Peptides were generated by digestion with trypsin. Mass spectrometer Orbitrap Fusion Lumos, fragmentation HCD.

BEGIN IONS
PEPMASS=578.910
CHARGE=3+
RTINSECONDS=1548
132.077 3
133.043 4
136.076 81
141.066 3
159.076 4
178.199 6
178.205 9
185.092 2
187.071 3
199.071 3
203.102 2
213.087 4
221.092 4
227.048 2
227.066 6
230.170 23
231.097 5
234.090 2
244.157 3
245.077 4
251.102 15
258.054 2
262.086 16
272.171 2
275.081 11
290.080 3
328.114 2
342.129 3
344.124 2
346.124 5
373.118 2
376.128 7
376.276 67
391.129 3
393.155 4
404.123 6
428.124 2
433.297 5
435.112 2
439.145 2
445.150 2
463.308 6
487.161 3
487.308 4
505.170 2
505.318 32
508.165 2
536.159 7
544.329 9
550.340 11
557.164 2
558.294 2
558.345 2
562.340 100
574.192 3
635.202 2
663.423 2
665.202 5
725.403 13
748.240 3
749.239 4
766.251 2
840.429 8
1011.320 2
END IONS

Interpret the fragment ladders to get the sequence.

The precursor's neutral mass is 1733.708 Da, given m/z 578.910 and charge 3+.

Stepping through the y ions from the C-terminus, beginning from water plus a proton (19.018):
y1 376.276: +357.258 = K(+229.16)
y2 505.318: +129.042 = E
y3 562.340: +57.022 = G
y4 725.403: +163.063 = Y
y5 840.429: +115.026 = D
Intact peptide (MH+) less the final y ion: 894.29 = an unread stretch

Reading the b ions from the N-terminus, with a proton (1.007) as the start:
b2 262.086: +261.079 = possibly C(+57.02) + T, or M(+15.99) + N (order not shown)
b3 376.128: +114.042 = N
b4 536.159: +160.031 = C(+57.02)
b5 665.202: +129.043 = E
b6 766.251: +101.049 = T

From b 766.251, y 840.429 and the neutral mass: 129.04 = E

Result: [261.079]NC(+57.02)ETEDYGEK(+229.16), incomplete where a mass is shown.

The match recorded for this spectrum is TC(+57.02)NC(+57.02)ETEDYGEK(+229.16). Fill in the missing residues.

261.079 = TC(+57.02) (calculated 261.078)
Total: 1733.708 Da calculated, 1733.708 Da from the precursor.

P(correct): 99%
Fragment ions: 133.043 immonium C(cam), 136.076 immonium Y, 159.076 int GE-CO, 187.071 int GE, 203.102 int ET-CO, 213.087 int ET-H2O, 221.092 int YG, 227.066 int ED-H2O, 230.170 intact tag, 231.097 int ET, 234.090 a2, 244.157 y2-H2O++, 245.077 int ED, 262.086 b2, 275.081 int C(+57.02)N, 290.080 int C(+57.02)E, 328.114 int TED-H2O, 346.124 int TED, 373.118 int C(+57.02)ET-H2O, 376.128 b3, 376.276 y1, 391.129 int C(+57.02)ET, 404.123 int NC(+57.02)E, 435.112 int C(+57.02)NC(+57.02), 487.308 y2-H2O, 505.170 int NC(+57.02)ET, 505.318 y2, 508.165 a4, 536.159 b4, 544.329 y3-H2O, 562.340 y3, 665.202 b5, 725.403 y4, 748.240 b6-H2O, 766.251 b6, 840.429 y5